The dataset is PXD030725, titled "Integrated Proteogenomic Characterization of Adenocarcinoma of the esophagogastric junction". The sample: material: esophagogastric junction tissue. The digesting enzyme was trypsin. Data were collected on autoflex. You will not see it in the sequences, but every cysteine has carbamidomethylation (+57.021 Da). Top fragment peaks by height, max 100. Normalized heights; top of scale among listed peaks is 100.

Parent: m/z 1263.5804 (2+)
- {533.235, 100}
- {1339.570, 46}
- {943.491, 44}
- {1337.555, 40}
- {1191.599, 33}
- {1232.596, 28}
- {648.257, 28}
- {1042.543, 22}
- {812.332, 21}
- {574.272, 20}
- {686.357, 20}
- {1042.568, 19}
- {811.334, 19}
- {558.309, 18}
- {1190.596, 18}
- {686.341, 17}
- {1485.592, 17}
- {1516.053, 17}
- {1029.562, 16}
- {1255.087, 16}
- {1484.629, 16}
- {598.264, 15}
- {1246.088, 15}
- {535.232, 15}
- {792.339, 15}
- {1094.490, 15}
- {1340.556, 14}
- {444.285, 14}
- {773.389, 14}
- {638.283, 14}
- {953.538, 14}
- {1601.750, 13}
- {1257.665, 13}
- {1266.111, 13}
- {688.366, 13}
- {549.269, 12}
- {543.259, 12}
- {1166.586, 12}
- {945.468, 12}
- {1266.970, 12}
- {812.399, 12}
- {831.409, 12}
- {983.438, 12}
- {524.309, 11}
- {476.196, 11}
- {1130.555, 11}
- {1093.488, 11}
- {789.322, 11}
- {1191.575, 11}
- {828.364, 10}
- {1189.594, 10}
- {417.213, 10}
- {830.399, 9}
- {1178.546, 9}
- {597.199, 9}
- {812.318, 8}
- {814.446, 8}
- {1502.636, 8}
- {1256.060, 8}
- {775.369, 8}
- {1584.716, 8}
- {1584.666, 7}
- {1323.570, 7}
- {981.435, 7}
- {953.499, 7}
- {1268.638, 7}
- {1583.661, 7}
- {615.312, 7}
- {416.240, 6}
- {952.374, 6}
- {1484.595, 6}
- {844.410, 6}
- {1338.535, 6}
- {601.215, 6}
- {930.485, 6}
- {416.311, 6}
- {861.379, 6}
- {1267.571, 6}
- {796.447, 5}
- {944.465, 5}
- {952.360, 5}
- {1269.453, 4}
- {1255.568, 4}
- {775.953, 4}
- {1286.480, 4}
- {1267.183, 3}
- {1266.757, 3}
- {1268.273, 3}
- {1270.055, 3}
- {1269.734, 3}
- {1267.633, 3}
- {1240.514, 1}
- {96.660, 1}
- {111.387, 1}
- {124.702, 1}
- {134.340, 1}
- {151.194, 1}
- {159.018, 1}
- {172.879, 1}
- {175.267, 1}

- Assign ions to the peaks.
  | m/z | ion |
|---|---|
| 417.213 | internal-GIVM(+15.99) |
| 533.235 | y4 |
| 615.312 | b5 |
| 648.257 | y5 |
| 686.357 | b6 |
| 773.389 | b7 |
| 792.339 | y14++ |
| 811.334 | y6 |
| 812.399 | b8-H2O |
| 830.399 | b8 |
| 943.491 | b9 |
| 981.435 | y8 |
| 1042.568 | b10 |
| 1189.594 | b11 |
| 1240.514 | y11 |
| 1255.087 | prec-NH3++ |
| 1268.638 | b12-H2O |
| 1337.555 | y12 |
| 1484.595 | y13 |
| 1583.661 | y14 |
| 1584.666 | y14 isotope |
| 1584.716 | b16-H2O |

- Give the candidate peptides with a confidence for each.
  VLECLASGIVM(+15.99)PDGSGIYDPCEK (secure, 99%)

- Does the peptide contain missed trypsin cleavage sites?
  No missed cleavages.

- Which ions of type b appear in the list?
  b5, b6, b7, b8, b9, b10 and b11.

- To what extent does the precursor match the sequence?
  Referenced to the computed m/z of 1263.5817, the error is -1.0 ppm.

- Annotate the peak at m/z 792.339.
  The identity of the m/z 792.339 peak is y14++: the last 14 residues (VMPDGSGIYDPCEK), charge 2+.